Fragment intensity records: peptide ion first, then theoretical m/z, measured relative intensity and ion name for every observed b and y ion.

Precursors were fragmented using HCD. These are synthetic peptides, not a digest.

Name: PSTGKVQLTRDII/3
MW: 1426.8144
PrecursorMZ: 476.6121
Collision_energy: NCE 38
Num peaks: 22
132.102 24 y1
185.092 19 b2
245.186 2 y2
285.666 2 b6^2
286.140 4 b3
343.161 6 b4
471.256 7 b5
516.314 12 y4
543.338 12 y9^2
570.325 2 b6
571.848 8 y10^2
592.325 5 b11^2
617.362 55 y5
622.372 3 y11^2
648.867 3 b12^2
665.888 14 y12^2
730.446 62 y6
858.504 100 y7
957.573 83 y8
1068.616 2 b10
1085.668 5 y9
1142.689 12 y10

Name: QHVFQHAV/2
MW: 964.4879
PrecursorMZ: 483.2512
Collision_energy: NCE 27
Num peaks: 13
118.086 11 y1
189.123 33 y2
266.125 31 b2
326.182 56 y3
365.193 20 b3
389.193 33 b6^2
419.222 37 y7^2
424.712 60 b7^2
454.241 19 y4
512.262 20 b4
601.309 100 y5
640.320 17 b5
700.378 86 y6

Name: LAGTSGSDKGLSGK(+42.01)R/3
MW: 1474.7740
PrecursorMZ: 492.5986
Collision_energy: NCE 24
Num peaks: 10
185.128 18 b2
242.150 3 b3
343.198 2 b4
394.243 2 y7^2
523.783 8 y10^2
567.299 19 y11^2
617.823 8 y12^2
646.334 100 y13^2
681.852 44 y14^2
787.478 2 y7

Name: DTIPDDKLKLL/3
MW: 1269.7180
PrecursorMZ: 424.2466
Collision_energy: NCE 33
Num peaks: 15
132.102 19 y1
187.144 18 y3^2
217.082 20 b2
245.186 13 y2
307.734 2 y5^2
365.247 10 y6^2
373.281 9 y3
422.761 5 y7^2
471.287 100 y8^2
486.365 5 y4
527.829 5 y9^2
614.460 3 y5
729.487 6 y6
844.514 8 y7
941.567 5 y8

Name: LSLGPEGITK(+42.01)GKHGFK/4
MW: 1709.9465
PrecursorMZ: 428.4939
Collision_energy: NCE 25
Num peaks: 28
147.113 5 y1
201.123 24 b2
294.181 3 y2
315.515 5 y8^3
337.193 5 y6^2
351.203 5 y3
353.210 7 y9^3
371.229 23 b4
372.217 8 y10^3
422.245 10 y7^2
447.582 61 y12^3
466.589 29 y13^3
468.282 9 b5
472.769 86 y8^2
473.265 32 b14^3
488.262 7 y4
504.284 14 y14^3
529.311 13 y9^2
557.822 100 y10^2
597.324 1 b6
616.357 1 y5
622.343 27 y11^2
654.346 9 b7
670.870 22 y12^2
673.378 13 y6
699.380 85 y13^2
843.484 4 y7
944.531 6 y8

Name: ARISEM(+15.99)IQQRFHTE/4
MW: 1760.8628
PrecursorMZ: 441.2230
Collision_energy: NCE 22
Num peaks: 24
148.060 8 y1
214.634 4 b4^2
228.146 17 b2
249.108 8 y2
279.156 8 b5^2
341.230 23 b3
352.673 25 b6^2
353.517 4 y8^3
402.529 17 y9^3
409.201 15 y6^2
428.262 29 b4
445.543 2 y10^3
473.230 52 y7^2
474.554 2 y11^3
505.261 4 b12^3
512.249 4 y12^3
529.773 100 y8^2
557.304 42 b5
564.283 4 y13^3
603.290 77 y9^2
667.812 10 y10^2
704.340 17 b6
711.328 4 y11^2
817.395 2 y6

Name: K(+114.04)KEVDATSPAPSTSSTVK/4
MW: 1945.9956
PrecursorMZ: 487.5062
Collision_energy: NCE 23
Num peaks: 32
147.113 1 y1
300.179 2 b4^2
311.674 2 y6^2
357.521 2 b9^3
357.693 6 b5^2
381.200 1 b10^3
393.211 6 b6^2
403.716 100 y8^2
434.261 2 y4
439.235 1 y9^2
443.735 7 b7^2
487.251 76 b8^2
487.761 56 y10^2
500.283 3 b3
505.255 1 b14^3
521.293 7 y5
531.277 5 y11^2
535.777 11 b9^2
571.296 33 b10^2
599.351 4 b4
617.320 1 y13^2
622.341 11 y6
663.338 1 b12^2
674.833 2 y14^2
709.373 16 y7
714.378 4 b5
785.415 5 b6
806.425 49 y8
877.463 2 y9
886.463 4 b7
973.495 7 b8
974.515 5 y10